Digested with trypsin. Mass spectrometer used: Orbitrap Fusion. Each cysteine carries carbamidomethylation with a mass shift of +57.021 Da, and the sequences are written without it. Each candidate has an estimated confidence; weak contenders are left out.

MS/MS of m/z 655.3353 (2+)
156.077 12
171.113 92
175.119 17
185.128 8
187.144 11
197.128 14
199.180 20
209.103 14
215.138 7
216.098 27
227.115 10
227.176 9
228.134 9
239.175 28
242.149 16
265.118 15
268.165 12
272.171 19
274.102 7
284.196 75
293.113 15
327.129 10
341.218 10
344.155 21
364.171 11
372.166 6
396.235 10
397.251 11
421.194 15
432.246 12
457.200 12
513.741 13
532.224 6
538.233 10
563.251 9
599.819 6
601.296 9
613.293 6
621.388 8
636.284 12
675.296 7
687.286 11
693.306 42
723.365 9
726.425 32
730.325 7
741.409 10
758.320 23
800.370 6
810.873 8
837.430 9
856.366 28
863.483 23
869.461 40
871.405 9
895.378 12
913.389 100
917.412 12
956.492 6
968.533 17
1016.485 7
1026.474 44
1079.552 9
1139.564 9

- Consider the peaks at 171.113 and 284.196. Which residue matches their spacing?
  Peak-to-peak difference 113.083; matches leucine or isoleucine (L/I), residue mass 113.084.

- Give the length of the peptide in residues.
  13 residues.

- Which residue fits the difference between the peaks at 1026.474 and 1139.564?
  The match is leucine or isoleucine (L/I): gap 113.090, residue mass 113.084.

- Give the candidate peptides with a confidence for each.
  - VAILGYGSQGHAH [0.99]

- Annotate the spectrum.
  y1: 156.077
y2: 227.115
y3: 364.171
y4: 421.194
y6: 636.284
y7: 693.306
y8: 856.366
y9: 913.389
y9^2: 457.200
y10: 1026.474
y10^2: 513.741
y11: 1139.564
b2: 171.113
b3: 284.196
y2-H2O: 209.103
y5-NH3: 532.224
y7-H2O: 675.296
y9-H2O: 895.378
internal-AI: 185.128
internal-IL-CO: 199.180
internal-SQ: 216.098
internal-IL: 227.176

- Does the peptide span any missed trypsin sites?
  There are none.